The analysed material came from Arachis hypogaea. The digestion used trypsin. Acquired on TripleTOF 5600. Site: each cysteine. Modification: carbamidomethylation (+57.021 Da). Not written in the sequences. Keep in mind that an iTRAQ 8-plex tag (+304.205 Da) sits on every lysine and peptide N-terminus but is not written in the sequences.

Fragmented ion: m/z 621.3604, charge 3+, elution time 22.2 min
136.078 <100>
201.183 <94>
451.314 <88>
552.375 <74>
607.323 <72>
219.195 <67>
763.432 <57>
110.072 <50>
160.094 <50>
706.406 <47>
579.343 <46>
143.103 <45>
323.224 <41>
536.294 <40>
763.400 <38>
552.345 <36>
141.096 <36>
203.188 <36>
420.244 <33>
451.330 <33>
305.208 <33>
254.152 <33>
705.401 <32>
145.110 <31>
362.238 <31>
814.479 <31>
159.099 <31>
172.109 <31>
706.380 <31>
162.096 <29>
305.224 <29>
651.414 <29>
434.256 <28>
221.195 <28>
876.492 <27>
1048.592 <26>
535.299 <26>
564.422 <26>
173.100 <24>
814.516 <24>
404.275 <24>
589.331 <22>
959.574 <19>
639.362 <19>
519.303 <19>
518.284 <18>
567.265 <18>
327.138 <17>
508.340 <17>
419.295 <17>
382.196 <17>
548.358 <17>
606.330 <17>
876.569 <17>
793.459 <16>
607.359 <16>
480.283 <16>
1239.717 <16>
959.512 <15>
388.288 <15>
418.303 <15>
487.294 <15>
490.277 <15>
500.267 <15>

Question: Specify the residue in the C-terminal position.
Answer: It is lysine (K).

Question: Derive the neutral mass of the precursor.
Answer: Neutral mass = 3 × (m/z − 1.00728) = 1861.059 Da.

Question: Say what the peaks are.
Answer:
mz,ion
451.314,y1 +K
552.375,y2 +T
362.238,b1 +G
536.294,b3 +SS
706.406,b5 +AV
763.432,b6 +G
876.492,b7 +L
1048.592,b9 +TA
518.284,b3-H2O
589.331,b4-H2O
136.078,imm. Y

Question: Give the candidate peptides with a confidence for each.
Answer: GSSAVGLTAYVTK (very strong)